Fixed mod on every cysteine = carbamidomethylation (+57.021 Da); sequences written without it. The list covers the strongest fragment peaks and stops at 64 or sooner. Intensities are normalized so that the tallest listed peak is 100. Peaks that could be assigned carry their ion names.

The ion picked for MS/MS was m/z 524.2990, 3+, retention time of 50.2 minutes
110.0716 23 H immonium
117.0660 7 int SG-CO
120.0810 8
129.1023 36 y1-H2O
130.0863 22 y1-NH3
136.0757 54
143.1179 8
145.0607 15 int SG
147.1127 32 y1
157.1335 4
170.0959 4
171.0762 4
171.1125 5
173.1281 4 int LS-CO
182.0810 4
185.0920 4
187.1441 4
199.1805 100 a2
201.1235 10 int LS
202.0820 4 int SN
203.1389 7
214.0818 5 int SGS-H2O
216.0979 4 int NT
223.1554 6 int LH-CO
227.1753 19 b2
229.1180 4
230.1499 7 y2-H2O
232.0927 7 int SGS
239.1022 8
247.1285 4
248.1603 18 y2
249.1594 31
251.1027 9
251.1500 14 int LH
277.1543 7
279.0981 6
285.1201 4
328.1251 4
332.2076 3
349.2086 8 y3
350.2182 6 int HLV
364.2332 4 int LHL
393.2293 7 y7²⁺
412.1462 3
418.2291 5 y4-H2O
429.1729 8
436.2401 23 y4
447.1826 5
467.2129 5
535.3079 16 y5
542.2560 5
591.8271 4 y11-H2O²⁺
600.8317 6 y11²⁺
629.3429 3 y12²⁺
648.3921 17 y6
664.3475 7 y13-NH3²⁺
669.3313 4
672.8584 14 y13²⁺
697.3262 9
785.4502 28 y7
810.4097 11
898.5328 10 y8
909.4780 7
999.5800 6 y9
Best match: LLSGSNTLHLVSTTK
Certainty: 99%
Could also be: none in contention
Formula: C68H119N19O23
Explained intensity: 67%
Backbone bonds with an ion: 12 of 14
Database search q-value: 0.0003
Protein: Apolipoprotein B (APOB, A0A3Q2HRX3)
Location: 930-944
Protein's organism: Equus caballus
Measured neutral mass: 1569.875 Da

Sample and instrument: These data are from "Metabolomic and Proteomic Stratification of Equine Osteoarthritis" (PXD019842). The sample under study is from Equus caballus. The sample was digested using trypsin. Mass spectrometer used: Q Exactive.